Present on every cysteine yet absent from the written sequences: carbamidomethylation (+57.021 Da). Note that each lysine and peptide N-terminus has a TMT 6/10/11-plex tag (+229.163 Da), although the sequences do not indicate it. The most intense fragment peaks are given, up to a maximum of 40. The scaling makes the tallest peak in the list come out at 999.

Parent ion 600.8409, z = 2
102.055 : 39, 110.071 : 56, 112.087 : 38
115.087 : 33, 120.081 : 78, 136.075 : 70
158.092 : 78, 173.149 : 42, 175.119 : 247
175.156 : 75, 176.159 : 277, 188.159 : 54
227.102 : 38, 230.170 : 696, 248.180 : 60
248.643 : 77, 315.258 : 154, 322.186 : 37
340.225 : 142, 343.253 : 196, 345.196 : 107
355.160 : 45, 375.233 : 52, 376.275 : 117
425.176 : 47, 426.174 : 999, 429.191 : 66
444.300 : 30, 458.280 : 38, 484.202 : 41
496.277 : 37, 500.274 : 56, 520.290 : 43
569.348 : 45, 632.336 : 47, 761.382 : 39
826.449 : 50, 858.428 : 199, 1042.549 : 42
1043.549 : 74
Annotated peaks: {"175.12": "y1+ +R", "375.23": "y3+ +LS", "632.34": "y5+ +QE", "761.38": "y6+ +E", "858.43": "y7+ +P", "343.25": "b1+ +L", "569.35": "b3+ +PE", "826.45": "b5+ +QE", "158.09": "y1-NH3+", "315.26": "a1+", "355.16": "PEQ internal", "484.20": "PEQE internal", "102.06": "imm(E)", "112.09": "imm(R-NH3)", "230.17": "tag ion"}
ID: LPEQELSR
Confidence: confident, 99%
Elemental formula: C49[13C]4H90N13[15N]O17
Calculated monoisotopic mass: 1199.6713 Da
Backbone bonds with an ion: 5 of 7
Protein's organism: Mus musculus
Neutral mass: 1199.667 Da
Order taken from the database: Q4-E5, L6-S7

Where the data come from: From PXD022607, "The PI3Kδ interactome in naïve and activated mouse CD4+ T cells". Species: Mus musculus. Affinity purification of biotin-tagged PI3K p110δ from primary mouse CD4+ T cells, compared with control purifications from BirA-only mice, identifies the p110δ interactome. Purifications from unstimulated and TCR-stimulated cells were compared, and the interactome of naïve CD4+ T cells was compared with that of IL-2-expanded T cell blasts. Three independent experiments were TMT10plex-labelled and pooled. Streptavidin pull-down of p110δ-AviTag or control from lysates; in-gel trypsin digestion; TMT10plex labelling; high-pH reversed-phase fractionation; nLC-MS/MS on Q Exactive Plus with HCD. Conditions of this sample: material: CD4+ T cell blasts; extract: streptavidin affinity purification; mixed: p110δ-AviTag vs control pull-down, unstimulated vs TCR-stimulated. Digested with trypsin. Run on Q Exactive Plus, fragmented with HCD.